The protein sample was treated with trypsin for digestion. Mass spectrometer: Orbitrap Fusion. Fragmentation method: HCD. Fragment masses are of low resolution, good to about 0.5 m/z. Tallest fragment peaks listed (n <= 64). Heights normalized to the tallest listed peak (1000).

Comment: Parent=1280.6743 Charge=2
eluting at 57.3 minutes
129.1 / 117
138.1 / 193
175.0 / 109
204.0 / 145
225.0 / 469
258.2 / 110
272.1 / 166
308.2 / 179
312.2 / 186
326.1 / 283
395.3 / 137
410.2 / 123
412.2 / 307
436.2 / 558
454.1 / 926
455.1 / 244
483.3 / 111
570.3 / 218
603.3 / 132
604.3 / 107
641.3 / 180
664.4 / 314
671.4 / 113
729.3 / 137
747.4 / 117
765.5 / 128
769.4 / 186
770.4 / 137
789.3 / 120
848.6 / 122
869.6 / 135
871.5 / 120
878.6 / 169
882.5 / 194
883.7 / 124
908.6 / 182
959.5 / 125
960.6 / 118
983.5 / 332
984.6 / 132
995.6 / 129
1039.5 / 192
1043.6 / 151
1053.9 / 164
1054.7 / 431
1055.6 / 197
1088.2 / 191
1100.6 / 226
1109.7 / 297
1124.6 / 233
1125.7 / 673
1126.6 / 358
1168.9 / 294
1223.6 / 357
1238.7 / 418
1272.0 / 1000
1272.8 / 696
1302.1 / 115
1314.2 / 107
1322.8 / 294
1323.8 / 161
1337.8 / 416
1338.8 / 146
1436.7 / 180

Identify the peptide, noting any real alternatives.
SHTQPITTEEVVIAATLQASAHQK - 99%

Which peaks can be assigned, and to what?
y3 412.2 | y4 483.3 | y5 570.3 | y6 641.3 | y7 769.4 | y8 882.5 | y9 983.5 | y10 1054.7 | y11 1125.7 | y12 1238.7 | y13 1337.8 | y14 1436.7 | y22^2 1168.9 | b2 225.0 | b3 326.1 | b4 454.1 | b6 664.4 | b7 765.5 | b9 995.6 | b10 1124.6 | b11 1223.6 | b12 1322.8 | y1-H2O 129.1 | y2-NH3 258.2 | y3-NH3 395.3 | b3-H2O 308.2 | b4-H2O 436.2 | b7-H2O 747.4 | prec-H2O^2 1272.0 | b4 iso1 455.1 | y8 iso1 883.7 | y9 iso1 984.6 | y10 iso1 1055.6 | y11 iso1 1126.6 | b12 iso1 1323.8 | y13 iso1 1338.8

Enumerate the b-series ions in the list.
b2, b3, b4, b6, b7, b9, b10, b11 and b12.